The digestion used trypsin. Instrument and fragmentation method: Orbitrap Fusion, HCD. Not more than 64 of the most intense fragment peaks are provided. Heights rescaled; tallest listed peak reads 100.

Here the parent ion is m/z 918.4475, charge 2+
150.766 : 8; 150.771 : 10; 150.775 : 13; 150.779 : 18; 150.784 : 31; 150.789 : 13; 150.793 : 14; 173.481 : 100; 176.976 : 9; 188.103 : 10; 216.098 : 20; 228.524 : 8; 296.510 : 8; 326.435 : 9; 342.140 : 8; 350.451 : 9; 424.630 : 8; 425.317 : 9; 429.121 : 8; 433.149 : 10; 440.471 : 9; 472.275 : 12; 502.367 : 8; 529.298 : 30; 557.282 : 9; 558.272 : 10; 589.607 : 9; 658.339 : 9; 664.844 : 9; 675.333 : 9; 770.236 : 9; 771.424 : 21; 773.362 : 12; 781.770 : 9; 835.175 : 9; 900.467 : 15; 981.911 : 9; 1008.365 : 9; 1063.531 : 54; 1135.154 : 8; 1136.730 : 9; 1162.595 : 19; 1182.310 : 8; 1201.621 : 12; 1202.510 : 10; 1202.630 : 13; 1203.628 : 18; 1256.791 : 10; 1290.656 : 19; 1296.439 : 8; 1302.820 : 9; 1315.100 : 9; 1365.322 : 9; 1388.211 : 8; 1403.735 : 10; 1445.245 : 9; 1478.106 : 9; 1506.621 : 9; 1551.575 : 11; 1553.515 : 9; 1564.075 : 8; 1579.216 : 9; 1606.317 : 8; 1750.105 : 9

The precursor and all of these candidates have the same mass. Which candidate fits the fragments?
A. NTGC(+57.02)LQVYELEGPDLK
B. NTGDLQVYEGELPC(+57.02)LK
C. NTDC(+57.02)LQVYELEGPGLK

Choice A, NTGC(+57.02)LQVYELEGPDLK. Match counts for b and y ions: 12 for A, 1 for B and 1 for C.

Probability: 0.99
Marked peaks: {"a2": 188.103, "b2": 216.098, "b4": 433.149, "y4": 472.275, "y5": 529.298, "y6": 658.339, "y7": 771.424, "b7": 773.362, "y8": 900.467, "y9": 1063.531, "y10": 1162.595, "y11": 1290.656, "y12": 1403.735}